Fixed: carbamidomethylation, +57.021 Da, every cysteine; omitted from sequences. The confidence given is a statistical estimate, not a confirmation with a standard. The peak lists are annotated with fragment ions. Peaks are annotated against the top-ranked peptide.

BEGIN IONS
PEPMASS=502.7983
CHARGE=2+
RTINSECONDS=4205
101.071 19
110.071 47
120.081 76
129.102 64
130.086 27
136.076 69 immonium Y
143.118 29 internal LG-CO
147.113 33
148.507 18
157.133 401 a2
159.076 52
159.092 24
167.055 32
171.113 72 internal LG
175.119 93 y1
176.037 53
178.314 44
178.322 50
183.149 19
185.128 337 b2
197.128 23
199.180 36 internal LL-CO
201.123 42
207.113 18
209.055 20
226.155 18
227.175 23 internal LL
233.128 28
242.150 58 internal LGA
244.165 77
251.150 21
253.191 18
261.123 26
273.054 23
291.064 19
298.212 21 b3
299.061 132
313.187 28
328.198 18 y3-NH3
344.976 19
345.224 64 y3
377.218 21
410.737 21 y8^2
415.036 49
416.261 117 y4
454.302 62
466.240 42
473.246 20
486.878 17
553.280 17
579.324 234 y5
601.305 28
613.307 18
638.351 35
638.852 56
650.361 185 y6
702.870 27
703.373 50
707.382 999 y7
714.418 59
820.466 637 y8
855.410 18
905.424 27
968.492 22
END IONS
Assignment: ALLGAYAGLR (near certain)
Bond coverage: 7 of 9
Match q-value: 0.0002
Measured neutral mass: 1003.582 Da

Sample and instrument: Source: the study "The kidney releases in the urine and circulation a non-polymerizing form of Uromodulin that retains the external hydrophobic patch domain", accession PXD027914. Recorded for this sample: organism: Homo sapiens; method: Orbitrap Fusion Lumos, trypsin digest, EThcD. The protease used was trypsin. The technique used to fragment the peptides was HCD.